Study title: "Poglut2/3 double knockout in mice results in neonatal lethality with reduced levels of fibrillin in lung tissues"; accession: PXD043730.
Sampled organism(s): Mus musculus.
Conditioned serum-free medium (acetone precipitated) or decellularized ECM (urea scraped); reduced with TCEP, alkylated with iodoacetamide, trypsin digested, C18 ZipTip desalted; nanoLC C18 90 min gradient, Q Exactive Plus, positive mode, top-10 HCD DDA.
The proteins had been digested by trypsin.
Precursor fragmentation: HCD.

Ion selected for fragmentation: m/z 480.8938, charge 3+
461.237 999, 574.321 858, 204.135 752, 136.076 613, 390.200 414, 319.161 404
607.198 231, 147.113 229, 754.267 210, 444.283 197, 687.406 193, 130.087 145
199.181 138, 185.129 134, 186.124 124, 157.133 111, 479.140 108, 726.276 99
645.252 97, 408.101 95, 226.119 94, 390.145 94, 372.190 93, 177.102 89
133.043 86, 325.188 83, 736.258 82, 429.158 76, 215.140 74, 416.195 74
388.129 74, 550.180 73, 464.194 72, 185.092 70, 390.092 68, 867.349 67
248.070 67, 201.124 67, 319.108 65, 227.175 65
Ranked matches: {"C(cam)SC(cam)AAGFLLAADGK": 0.99}
Modified residues: carbamidomethylation on C1 and carbamidomethylation on C3; Molecular formula: C60H97N17O20S2; Precursor error: +4.1 ppm; From protein: Fibulin-2 (Fbln2, P37889)
Peak annotations:
130.087: y1-NH3+
133.043: a1+
147.113: y1+
157.133: internal LA-CO
185.129: internal LA
186.124: y2-H2O+
199.181: internal LL-CO
204.135: y2+
227.175: internal LL
248.070: b2+
319.108: internal SC(cam)A
319.161: y3+
372.190: y4-H2O+
390.092: b3-H2O+
390.145: internal SC(cam)AA
390.200: y4+
408.101: b3+
461.237: y5+
479.140: b4+
550.180: b5+
574.321: y6+
607.198: b6+
687.406: y7+
726.276: a7+
736.258: b7-H2O+
754.267: b7+
867.349: b8+